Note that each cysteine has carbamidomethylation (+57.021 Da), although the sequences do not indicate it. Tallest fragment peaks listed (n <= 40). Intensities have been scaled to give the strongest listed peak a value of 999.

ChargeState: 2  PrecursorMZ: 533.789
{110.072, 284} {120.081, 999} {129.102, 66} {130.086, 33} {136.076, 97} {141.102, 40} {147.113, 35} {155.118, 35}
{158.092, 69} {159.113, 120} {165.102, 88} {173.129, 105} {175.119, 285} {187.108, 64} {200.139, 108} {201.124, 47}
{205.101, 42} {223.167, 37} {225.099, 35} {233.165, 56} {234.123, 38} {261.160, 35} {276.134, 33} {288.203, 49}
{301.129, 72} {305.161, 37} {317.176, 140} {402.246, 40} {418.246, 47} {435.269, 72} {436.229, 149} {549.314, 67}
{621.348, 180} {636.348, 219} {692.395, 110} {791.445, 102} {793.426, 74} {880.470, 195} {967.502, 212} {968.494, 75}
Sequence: VSSTAWFLR
Estimated probability: 0.99
Matched intensity: 56%; Bonds covered: 8 of 8; From protein: RNA methyltransferase (TPE_0423, S6A7Z0); Residues: 160-168
Marked peaks:
120.081,imm F
158.092,y1-17
159.113,a2
175.119,y1
187.108,b2
233.165,int. FL-28
261.160,int. FL
288.203,y2
418.246,y3-17
435.269,y3
621.348,y4
692.395,y5
793.426,y6
880.470,y7
967.502,y8

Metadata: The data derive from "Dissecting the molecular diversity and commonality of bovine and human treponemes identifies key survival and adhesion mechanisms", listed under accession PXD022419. Experimental condition: organism: Treponema pedis; material: cell pellet. The sample was digested using trypsin. The instrument in this experiment was Q Exactive.